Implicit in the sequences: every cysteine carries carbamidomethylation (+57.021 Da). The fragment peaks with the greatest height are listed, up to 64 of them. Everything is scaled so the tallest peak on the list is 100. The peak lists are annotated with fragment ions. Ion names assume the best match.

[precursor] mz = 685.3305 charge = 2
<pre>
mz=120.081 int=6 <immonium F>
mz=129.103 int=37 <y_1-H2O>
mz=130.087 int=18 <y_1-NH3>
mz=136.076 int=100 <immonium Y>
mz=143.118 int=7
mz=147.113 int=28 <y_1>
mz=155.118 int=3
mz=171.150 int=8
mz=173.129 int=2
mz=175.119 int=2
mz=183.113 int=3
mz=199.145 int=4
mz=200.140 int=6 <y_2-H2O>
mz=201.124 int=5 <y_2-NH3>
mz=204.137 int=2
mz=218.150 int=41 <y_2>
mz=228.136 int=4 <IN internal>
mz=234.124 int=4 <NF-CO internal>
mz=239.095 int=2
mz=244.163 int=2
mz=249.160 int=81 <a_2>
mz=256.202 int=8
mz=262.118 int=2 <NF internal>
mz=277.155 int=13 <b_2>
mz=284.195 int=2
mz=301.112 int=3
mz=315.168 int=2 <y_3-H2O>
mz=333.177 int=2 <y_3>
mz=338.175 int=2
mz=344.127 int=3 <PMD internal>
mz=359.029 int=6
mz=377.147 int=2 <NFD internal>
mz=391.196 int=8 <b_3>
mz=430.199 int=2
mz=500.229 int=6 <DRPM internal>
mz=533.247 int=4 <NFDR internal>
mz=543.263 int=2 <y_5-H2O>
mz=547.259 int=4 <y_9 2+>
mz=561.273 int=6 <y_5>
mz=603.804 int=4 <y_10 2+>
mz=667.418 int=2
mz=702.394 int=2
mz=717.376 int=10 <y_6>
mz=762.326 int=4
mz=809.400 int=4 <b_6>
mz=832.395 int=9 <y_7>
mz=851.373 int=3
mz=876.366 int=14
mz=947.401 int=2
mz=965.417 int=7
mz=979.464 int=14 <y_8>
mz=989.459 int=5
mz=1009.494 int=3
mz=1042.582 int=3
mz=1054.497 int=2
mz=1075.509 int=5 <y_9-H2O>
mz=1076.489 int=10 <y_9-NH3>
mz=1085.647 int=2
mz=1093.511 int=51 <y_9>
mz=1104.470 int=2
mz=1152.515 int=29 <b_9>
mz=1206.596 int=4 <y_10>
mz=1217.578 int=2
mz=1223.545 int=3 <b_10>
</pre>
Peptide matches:
1. YINFDRPMDAK 0.99
Intensity explained: 83%
Bonds covered: 9 of 10
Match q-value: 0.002
Termini: one end was not made by the enzyme

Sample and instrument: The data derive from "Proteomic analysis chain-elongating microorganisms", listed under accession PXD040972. Recorded for this sample: organism: Clostridium kluyveri-dominated enrichment culture; material: cell pellet; medium: mineral medium. Cleaved with trypsin. The spectra come from Q Exactive, and fragmentation was by HCD.